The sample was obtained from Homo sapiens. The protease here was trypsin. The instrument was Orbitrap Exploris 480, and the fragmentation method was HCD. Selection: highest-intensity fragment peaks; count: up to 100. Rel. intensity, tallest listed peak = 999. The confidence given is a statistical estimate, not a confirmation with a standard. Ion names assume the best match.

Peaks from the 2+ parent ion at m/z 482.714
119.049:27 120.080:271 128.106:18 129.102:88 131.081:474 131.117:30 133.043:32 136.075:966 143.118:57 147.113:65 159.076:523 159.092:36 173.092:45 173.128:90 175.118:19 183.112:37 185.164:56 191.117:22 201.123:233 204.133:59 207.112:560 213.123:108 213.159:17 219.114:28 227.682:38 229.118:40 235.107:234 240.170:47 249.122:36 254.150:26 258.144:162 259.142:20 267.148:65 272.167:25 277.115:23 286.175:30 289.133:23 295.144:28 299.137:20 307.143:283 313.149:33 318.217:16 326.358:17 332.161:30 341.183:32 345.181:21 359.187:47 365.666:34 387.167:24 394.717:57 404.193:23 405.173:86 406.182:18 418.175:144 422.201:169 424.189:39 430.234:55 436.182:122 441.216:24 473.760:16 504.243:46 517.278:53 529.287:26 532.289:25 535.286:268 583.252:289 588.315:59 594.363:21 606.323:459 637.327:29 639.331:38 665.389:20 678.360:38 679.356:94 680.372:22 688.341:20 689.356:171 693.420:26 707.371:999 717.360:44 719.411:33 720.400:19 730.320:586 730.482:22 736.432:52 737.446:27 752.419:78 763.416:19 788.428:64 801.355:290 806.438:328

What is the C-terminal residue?
K, that is, lysine.

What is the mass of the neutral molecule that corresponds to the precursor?
(m/z − 1.00728) × 2 = 963.413 Da.

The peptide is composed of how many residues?
Its length is 7 residues.

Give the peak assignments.
147.113 = y1, 307.143 = y2, 436.182 = y3, 583.252 = y4, 730.320 = y5, 365.666 = y5++, 801.355 = y6, 235.107 = b2, 129.102 = y1-H2O, 289.133 = y2-H2O, 418.175 = y3-H2O, 207.112 = a2, 424.189 = internal-FFE, 120.080 = imm(F), 133.043 = imm(C(cam)), 136.075 = imm(Y)

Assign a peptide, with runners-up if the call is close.
1. YAFFEC[+57.0215]K (near certain)

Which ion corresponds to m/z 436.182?
m/z 436.182 represents y3, namely the last 3 residues (ECK), charge 1+.

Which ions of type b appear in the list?
b2.